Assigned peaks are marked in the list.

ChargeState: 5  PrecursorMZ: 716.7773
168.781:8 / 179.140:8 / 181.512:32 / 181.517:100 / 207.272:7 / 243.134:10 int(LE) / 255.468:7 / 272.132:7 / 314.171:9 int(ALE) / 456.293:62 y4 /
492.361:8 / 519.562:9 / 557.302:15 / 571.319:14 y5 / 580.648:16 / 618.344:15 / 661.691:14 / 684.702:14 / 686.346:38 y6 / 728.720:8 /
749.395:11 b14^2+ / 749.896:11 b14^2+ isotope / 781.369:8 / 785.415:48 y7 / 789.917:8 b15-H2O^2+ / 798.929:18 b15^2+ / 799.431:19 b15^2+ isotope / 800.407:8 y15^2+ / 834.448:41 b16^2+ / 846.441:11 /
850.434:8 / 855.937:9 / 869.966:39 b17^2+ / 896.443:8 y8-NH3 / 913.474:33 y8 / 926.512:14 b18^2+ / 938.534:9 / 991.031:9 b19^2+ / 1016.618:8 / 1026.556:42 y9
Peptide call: AAQAM[Oxidation]QLGLALRQEVAALEAAGC[Carbamidomethyl]TIIQVDDPALR (90%)
Calculated mass: 3578.8549 Da | Matched intensity: 58% | Backbone bonds with an ion: 12 of 33 | Residues whose order the peaks leave open: A1-E14, A20-I25, P31-R34

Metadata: The sample originates from Chlamydomonas reinhardtii. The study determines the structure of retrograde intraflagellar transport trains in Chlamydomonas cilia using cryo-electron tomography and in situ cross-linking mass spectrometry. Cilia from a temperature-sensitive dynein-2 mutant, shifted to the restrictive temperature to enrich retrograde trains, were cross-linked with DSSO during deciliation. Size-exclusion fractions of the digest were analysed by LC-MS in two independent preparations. Sample details: strain: CC-4422 (dhc1b-3, mt+); genotype: dhc1b-3 temperature-sensitive dynein-2 heavy chain mutant; material: cilia; treatment: 34 °C for 10 hours, in situ DSSO cross-linking; medium: Tris-acetate-phosphate (TAP); extract: DSSO cross-linked peptides, size exclusion chromatography fraction; fraction: SEC B2. Proteins were digested with trypsin. Tandem mass spectra were obtained on Orbitrap Eclipse.